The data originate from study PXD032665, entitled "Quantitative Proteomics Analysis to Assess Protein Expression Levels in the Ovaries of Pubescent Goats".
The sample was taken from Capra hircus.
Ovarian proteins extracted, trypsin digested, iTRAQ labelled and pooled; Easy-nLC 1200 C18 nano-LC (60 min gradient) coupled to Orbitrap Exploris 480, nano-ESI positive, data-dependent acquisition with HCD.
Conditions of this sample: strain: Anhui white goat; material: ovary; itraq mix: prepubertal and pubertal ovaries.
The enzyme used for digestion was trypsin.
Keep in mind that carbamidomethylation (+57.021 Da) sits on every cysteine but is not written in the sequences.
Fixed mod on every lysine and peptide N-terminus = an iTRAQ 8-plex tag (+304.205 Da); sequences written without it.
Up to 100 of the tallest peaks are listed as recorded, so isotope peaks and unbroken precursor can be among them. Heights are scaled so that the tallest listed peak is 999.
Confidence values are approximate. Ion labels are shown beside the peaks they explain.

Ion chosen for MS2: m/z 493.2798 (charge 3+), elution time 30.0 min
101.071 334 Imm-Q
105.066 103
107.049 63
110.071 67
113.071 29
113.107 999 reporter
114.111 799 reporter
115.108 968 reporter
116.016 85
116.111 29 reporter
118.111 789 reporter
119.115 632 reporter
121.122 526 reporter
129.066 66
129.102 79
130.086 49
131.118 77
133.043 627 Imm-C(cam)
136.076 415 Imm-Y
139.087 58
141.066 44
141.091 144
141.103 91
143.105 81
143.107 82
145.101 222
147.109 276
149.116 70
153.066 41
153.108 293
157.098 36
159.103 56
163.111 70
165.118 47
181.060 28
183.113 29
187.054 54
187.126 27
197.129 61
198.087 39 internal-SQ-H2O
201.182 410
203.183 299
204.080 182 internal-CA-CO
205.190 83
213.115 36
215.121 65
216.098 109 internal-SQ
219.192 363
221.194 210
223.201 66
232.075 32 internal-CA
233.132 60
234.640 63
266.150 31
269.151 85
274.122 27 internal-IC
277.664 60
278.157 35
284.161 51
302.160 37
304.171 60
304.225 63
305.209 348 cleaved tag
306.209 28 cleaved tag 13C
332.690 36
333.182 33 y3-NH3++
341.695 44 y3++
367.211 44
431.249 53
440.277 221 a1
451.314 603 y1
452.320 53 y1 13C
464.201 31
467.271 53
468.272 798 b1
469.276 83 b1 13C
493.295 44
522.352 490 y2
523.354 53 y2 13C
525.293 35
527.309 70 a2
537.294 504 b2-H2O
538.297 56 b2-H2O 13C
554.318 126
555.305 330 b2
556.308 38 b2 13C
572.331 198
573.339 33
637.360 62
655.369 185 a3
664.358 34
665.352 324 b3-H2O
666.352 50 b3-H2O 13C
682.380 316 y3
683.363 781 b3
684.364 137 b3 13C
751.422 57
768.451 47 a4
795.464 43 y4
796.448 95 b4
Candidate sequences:
* YSQICAK (confidence 99%)
Formula: C51[13C]14H108N16[15N]2O18S; Monoisotopic mass: 1476.8220 Da; Precursor error: -3.0 ppm; Intensity explained: 70%; Observed mass: 1476.818 Da; Residues the ladder does not order: none